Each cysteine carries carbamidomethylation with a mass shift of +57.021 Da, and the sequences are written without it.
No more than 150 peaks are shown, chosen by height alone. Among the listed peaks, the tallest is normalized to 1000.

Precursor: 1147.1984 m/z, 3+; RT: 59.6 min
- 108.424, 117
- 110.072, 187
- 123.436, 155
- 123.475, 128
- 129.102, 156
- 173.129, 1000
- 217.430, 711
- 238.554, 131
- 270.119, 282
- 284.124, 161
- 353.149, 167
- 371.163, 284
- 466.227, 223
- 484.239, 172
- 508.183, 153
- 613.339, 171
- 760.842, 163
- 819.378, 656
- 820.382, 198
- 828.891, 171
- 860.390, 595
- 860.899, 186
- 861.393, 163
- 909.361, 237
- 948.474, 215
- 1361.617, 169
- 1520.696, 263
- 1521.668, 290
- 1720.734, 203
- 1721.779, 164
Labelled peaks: 270.119 is y2 +HN, 371.163 is y3 +T, 819.378 is y7, 860.390 is y15(2+), 484.239 is b5, 353.149 is y6-NH3(2+), 466.227 is b5-H2O, 173.129 is a2, 284.124 is int. PEG, 110.072 is imm(H), 820.382 is y7+i, 860.899 is y15(2+)+i, 861.393 is y15(2+)+2i
Suggested sequence: TVPEGSIKPYEGFEADPNM(+15.99)ADLDKPGFFTHN
Probability: 60%
Also possible: something else [40%]

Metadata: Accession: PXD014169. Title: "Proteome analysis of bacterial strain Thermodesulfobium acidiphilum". The sample originates from Thermodesulfobium acidiphilum. Experimental condition: run type: fraction series; strain: 3127-1; material: cells; extract: tryptic peptides, SCX fractionated. Protein cleavage by trypsin. Precursors were fragmented using HCD; instrument: Q Exactive.